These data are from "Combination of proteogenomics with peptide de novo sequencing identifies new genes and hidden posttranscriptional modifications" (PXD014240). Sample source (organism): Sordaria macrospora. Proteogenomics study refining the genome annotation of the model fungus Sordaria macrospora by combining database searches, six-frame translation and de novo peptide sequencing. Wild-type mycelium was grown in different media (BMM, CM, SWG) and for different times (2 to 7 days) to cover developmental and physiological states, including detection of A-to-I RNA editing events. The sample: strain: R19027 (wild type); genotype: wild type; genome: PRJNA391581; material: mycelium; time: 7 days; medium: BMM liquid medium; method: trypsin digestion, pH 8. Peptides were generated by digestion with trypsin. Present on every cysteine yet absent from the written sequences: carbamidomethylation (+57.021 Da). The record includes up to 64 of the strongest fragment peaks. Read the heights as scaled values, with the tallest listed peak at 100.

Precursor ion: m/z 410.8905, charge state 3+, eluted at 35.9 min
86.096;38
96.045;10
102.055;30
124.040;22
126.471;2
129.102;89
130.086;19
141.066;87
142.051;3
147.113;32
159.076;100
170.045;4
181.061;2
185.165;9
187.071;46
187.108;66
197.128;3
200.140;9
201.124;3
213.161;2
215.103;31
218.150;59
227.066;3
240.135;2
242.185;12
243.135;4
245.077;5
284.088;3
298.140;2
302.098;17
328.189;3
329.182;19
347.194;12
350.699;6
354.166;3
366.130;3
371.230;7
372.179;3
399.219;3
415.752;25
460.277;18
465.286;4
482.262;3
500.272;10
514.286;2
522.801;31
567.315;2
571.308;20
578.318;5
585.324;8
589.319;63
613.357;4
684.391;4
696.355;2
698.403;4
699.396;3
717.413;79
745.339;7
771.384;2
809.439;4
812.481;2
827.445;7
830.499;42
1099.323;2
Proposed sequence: GEDVLKEIEAK, very strong
Elemental formula: C53H91N13O20
Mass error: -0.5 ppm
Explained intensity: 83%
Bond coverage: 9 of 10
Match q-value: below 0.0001
Species: Sordaria macrospora
Precursor neutral mass: 1229.650 Da
Residues whose order the peaks leave open: G1-E2
Annotation: 147.113 [y1], 218.150 [y2], 347.194 [y3], 460.277 [y4], 589.319 [y5], 717.413 [y6], 830.499 [y7], 415.752 [y7++], 465.286 [y8++], 522.801 [y9++], 187.071 [b2], 302.098 [b3], 771.384 [b7], 129.102 [y1-H2O], 130.086 [y1-NH3], 200.140 [y2-H2O], 201.124 [y2-NH3], 329.182 [y3-H2O], 571.308 [y5-H2O], 350.699 [y6-NH3++], 812.481 [y7-H2O], 514.286 [y9-NH3++], 578.318 [y10-H2O++], 284.088 [b3-H2O], 159.076 [a2], 185.165 [internal VL-CO], 187.108 [internal DV-CO], 213.161 [internal VL], 215.103 [internal DV], 227.066 [internal ED-H2O], 242.185 [internal LK], 243.135 [internal EI], 245.077 [internal ED], 328.189 [internal DVL], 354.166 [internal EIE-H2O], 371.230 [internal LKE], 372.179 [internal EIE], 500.272 [internal KEIE], 86.096 [imm L/I], 102.055 [imm E]